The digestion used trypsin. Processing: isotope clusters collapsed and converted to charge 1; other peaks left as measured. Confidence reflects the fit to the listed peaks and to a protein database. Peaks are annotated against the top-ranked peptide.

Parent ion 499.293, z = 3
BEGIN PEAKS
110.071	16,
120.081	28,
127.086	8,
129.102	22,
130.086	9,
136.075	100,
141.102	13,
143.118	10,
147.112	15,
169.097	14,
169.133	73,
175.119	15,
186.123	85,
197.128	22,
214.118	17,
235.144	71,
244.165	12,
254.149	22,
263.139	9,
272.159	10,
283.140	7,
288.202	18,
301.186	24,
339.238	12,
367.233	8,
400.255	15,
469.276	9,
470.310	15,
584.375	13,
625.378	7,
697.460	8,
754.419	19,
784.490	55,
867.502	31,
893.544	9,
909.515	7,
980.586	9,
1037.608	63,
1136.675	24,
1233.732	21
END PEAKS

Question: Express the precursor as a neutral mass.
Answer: The m/z less the proton mass (1.00728), all multiplied by 3, is 1494.857 Da.

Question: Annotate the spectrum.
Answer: 147.112 y1, 469.276 y4, 235.144 y4^2, 625.378 y5, 754.419 y6, 867.502 y7, 980.586 y8, 1037.608 y9, 1136.675 y10, 1233.732 y11, 263.139 b2, 129.102 y1-H2O, 130.086 y1-NH3, 169.133 int. VP-CO, 197.128 int. VP, 254.149 int. PVG, 367.233 int. PVGL, 136.075 immonium Y

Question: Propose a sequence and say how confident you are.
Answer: YVPVGLLERPPQK 99%

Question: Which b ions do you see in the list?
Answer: b2.

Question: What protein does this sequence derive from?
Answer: tRNA-dihydrouridine(47) synthase [NAD(P)(+)] (LOC118273146, A0A9R0DA39, Spodoptera frugiperda), residues 555 to 567; the same sequence is also encoded elsewhere (other genes: 1).

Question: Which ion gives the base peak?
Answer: m/z 136.075 represents immonium Y, namely the immonium ion of tyrosine.

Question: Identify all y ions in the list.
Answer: y1, y4, y5, y6, y7, y8, y9, y10 and y11.